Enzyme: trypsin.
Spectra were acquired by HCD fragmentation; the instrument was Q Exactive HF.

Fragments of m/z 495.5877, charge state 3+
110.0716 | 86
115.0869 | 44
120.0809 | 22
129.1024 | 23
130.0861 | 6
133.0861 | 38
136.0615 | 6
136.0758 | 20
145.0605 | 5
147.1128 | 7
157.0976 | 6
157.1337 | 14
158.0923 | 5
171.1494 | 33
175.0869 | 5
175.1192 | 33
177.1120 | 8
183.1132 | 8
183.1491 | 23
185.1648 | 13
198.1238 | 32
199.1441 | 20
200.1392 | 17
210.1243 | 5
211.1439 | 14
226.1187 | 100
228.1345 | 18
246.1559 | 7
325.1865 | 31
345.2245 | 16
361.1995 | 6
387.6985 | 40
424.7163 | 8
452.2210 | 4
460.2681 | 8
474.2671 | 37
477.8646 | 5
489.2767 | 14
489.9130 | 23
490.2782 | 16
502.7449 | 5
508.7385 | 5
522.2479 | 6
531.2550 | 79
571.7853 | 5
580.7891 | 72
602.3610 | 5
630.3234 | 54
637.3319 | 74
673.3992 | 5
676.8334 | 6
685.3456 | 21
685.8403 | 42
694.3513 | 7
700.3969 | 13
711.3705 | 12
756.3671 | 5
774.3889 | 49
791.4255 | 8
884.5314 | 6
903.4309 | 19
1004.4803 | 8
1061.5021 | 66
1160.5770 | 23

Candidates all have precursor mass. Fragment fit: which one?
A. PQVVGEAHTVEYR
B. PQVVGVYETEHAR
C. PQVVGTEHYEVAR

Best fit: C

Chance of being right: 99%
Marked peaks: 175.1192 (y1); 246.1559 (y2); 345.2245 (y3); 474.2671 (y4); 637.3319 (y5); 774.3889 (y6); 387.6985 (y6^2); 903.4309 (y7); 452.2210 (y7^2); 1004.4803 (y8); 502.7449 (y8^2); 1061.5021 (y9); 531.2550 (y9^2); 1160.5770 (y10); 580.7891 (y10^2); 630.3234 (y11^2); 694.3513 (y12^2); 226.1187 (b2); 325.1865 (b3); 711.3705 (b7); 424.7163 (b8^2); 158.0923 (y1-NH3); 522.2479 (y9-H2O^2); 571.7853 (y10-H2O^2); 685.3456 (y12-H2O^2); 685.8403 (y12-NH3^2); 198.1238 (a2); 489.9130 (precursor-NH3^3); 129.1024 (int. VG-CO); 157.0976 (int. VG); 171.1494 (int. VV-CO); 199.1441 (int. VV); 200.1392 (int. QV-CO); 228.1345 (int. QV); 110.0716 (Imm-H); 136.0758 (Imm-Y)